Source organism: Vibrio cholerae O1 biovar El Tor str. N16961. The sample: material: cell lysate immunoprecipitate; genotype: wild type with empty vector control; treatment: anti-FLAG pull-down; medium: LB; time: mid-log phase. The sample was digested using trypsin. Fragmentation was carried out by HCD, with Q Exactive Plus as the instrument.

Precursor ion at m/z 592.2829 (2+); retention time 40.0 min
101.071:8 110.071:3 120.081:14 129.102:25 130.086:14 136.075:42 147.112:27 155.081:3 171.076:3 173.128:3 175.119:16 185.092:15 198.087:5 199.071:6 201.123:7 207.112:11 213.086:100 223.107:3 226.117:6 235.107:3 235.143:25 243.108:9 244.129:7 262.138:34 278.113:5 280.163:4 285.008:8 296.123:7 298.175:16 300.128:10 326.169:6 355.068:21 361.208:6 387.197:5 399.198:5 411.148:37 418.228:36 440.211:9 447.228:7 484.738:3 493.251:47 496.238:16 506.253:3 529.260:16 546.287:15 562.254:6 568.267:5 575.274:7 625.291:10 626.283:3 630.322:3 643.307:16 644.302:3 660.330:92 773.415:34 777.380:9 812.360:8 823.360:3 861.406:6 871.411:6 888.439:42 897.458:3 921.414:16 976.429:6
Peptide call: (pyro)-QSPDINQGVDK (99%)
Mods: cyclisation to pyroglutamate on the N-terminus | Formula: C49H78N14O20 | Calculated monoisotopic mass: 1182.5517 Da | Precursor mass error: -0.4 ppm | Cleavages seen: 9 of 10 | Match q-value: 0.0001 | Source protein: S-adenosylmethionine synthase (metK, Q9KUP3) | Measured neutral mass: 1182.551 Da
Peak identities:
101.071 8 Imm-Q
110.071 3 unassigned
120.081 14 unassigned
129.102 25 y1-H2O
130.086 14 y1-NH3
136.075 42 unassigned
147.112 27 y1
155.081 3 unassigned
171.076 3 a2
173.128 3 unassigned
175.119 16 unassigned
185.092 15 internal-SP
198.087 5 unassigned
199.071 6 b2
201.123 7 unassigned
207.112 11 unassigned
213.086 100 internal-PD
223.107 3 unassigned
226.117 6 unassigned
235.107 3 unassigned
235.143 25 unassigned
243.108 9 internal-NQ
244.129 7 y2-H2O
262.138 34 y2
278.113 5 b3-H2O
280.163 4 unassigned
285.008 8 unassigned
296.123 7 b3
298.175 16 unassigned
300.128 10 internal-NQG
326.169 6 internal-PDI
355.068 21 unassigned
361.208 6 y3
387.197 5 unassigned
399.198 5 internal-NQGV
411.148 37 b4
418.228 36 y4
440.211 9 internal-PDIN
447.228 7 unassigned
484.738 3 y9-NH3^2
493.251 47 y9^2
496.238 16 unassigned
506.253 3 unassigned
529.260 16 y5-NH3
546.287 15 y5
562.254 6 unassigned
568.267 5 internal-PDINQ
575.274 7 unassigned
625.291 10 internal-PDINQG
626.283 3 unassigned
630.322 3 unassigned
643.307 16 y6-NH3
644.302 3 unassigned
660.330 92 y6
773.415 34 y7
777.380 9 unassigned
812.360 8 unassigned
823.360 3 b8
861.406 6 unassigned
871.411 6 y8-NH3
888.439 42 y8
897.458 3 unassigned
921.414 16 unassigned
976.429 6 unassigned